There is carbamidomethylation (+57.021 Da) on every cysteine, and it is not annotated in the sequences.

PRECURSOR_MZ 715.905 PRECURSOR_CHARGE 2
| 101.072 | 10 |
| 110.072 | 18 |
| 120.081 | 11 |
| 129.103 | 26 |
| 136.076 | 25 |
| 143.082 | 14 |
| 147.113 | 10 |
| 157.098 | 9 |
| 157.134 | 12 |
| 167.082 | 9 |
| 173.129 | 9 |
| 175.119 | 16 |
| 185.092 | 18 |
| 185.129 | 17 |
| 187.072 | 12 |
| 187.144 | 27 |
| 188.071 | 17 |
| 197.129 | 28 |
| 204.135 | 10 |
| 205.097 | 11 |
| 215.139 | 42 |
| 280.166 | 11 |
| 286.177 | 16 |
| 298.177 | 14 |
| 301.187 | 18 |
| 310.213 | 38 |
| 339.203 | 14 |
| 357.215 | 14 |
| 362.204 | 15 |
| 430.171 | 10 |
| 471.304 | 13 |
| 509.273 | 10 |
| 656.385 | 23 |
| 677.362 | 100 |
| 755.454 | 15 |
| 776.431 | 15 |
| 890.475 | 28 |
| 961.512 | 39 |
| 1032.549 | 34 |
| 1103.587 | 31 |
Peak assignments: y1 147.113; y2 204.135; y4 362.204; y5 509.273; y7 677.362; y8 776.431; y9 890.475; y10 961.512; y11 1032.549; y12 1103.587; b2 215.139; y1-H2O 129.103; b2-H2O 197.129; b3-H2O 310.213; a2 187.144; internal AA 143.082; internal IA-CO 157.134; internal IA 185.129; internal TIA 286.177; internal TIAA 357.215; immonium F 120.081
Sequence: ITIAAANVPAFSAGK
Confidence in the match: almost certain
Mods: none
Chemical formula: C65H107N17O19
Share of listed intensity explained: 66%
Backbone bonds with an ion: 11 of 14
Organism: Photorhabdus laumondii
Residues whose order the peaks leave open: I1-T2, P9-A10, S12-A13

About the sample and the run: organism=Photorhabdus laumondii. Proteins were cut into peptides with trypsin. Acquisition was done on Q Exactive.